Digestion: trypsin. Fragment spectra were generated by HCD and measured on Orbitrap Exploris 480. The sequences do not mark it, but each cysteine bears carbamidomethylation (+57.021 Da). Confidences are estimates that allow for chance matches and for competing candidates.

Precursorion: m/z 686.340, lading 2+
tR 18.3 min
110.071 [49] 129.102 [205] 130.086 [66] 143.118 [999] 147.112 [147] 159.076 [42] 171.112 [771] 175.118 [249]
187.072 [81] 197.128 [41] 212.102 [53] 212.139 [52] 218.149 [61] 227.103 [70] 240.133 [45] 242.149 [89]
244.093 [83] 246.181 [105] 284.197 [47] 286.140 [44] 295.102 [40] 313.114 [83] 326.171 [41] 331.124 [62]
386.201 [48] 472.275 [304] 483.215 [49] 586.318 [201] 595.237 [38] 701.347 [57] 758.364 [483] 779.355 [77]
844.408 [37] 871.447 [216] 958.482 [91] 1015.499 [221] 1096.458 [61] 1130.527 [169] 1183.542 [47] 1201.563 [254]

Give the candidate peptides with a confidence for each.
{"AVADGSIGDNPEVK": "confident, 99%"}

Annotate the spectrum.
| m/z | ion |
|---|---|
| 129.102 | y1-H2O |
| 130.086 | y1-NH3 |
| 143.118 | a2 |
| 147.112 | y1 |
| 159.076 | AD-CO internal |
| 171.112 | b2 |
| 187.072 | AD internal |
| 212.102 | NP internal |
| 227.103 | PE internal |
| 242.149 | b3 |
| 244.093 | ADG internal |
| 246.181 | y2 |
| 286.140 | VAD internal |
| 326.171 | PEV internal |
| 331.124 | ADGS internal |
| 472.275 | y4 |
| 483.215 | b6-H2O |
| 586.318 | y5 |
| 701.347 | y6 |
| 758.364 | y7 |
| 871.447 | y8 |
| 958.482 | y9 |
| 1015.499 | y10 |
| 1130.527 | y11 |
| 1201.563 | y12 |

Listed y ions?
y1, y2, y4, y5, y6, y7, y8, y9, y10, y11 and y12.

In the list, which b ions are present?
b2 and b3.

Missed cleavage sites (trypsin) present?
The peptide contains none.